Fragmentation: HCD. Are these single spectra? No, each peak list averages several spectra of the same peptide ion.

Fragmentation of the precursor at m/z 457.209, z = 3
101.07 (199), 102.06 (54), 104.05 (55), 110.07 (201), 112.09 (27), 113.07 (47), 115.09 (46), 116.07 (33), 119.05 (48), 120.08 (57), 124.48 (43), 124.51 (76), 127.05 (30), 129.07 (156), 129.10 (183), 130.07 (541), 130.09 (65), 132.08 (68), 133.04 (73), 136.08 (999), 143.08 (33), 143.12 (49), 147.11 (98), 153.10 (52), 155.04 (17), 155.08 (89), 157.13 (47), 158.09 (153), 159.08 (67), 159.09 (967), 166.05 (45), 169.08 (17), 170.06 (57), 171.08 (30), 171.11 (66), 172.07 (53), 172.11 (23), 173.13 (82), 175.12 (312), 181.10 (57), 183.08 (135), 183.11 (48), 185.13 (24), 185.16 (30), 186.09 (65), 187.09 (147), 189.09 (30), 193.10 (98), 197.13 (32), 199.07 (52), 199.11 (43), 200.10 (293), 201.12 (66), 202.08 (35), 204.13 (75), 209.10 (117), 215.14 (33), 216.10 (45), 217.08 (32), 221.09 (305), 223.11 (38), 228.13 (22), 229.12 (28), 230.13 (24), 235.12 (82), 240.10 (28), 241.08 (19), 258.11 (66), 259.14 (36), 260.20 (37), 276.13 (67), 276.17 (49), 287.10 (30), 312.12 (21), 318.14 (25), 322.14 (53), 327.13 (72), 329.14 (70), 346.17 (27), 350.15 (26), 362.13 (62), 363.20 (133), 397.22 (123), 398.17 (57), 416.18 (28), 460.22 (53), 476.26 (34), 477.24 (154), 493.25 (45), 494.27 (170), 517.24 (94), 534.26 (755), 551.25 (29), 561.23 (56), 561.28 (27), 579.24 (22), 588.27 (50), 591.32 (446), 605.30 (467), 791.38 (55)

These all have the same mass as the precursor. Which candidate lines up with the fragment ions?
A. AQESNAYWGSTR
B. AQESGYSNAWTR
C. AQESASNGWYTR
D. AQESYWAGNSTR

Which one? D, AQESYWAGNSTR.

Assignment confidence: very strong
Fragment matches:
y1+: 175.12
y2+: 276.17
y3+: 363.20
y4+: 477.24
y5+: 534.26
y6+: 605.30
y7+: 791.38
b2+: 200.10
b3+: 329.14
b4+: 416.18
b5+: 579.24
y1-NH3+: 158.09
y2-NH3+: 259.14
y3-NH3+: 346.17
y4-NH3+: 460.22
y5-NH3+: 517.24
y6-NH3+: 588.27
b2-NH3+: 183.08
b3-NH3+: 312.12
b4-H2O+: 398.17
b5-H2O+: 561.23
a2+: 172.11
a5+: 551.25
int(AG): 129.07
int(ST-H2O): 171.08
int(GN): 172.07
int(ST): 189.09
int(ES-H2O): 199.07
int(NS): 202.08
int(ES): 217.08
int(QE-H2O): 240.10
int(QE): 258.11
int(YW): 350.15
imm Q: 101.07
imm E: 102.06
imm R-NH3: 112.09
imm Y: 136.08
imm W: 159.09